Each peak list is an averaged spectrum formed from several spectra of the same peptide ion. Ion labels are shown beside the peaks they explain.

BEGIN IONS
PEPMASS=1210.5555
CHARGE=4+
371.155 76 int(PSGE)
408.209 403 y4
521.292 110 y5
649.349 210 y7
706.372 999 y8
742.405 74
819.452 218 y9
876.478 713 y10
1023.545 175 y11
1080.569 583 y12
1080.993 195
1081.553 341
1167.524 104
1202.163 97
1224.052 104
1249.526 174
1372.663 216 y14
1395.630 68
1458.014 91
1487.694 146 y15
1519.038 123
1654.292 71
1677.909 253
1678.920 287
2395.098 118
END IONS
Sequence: NGNPSGEGFTSGVTNN[Deamidated]GRDALRQN[Deamidated]GDGVGGSITYDYEGFGIGGAISSSK
Match confidence: outside chance
Not ruled out: N[Deamidated]GNPSGEGFTSGVTNNGRDALRQN[Deamidated]GDGVGGSITYDYEGFGIGGAISSSK (outside chance); N[Deamidated]GNPSGEGFTSGVTNN[Deamidated]GRDALRQNGDGVGGSITYDYEGFGIGGAISSSK (outside chance)
The site of the modification is ambiguous.

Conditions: Organism: Escherichia coli. Dissociation method: HCD.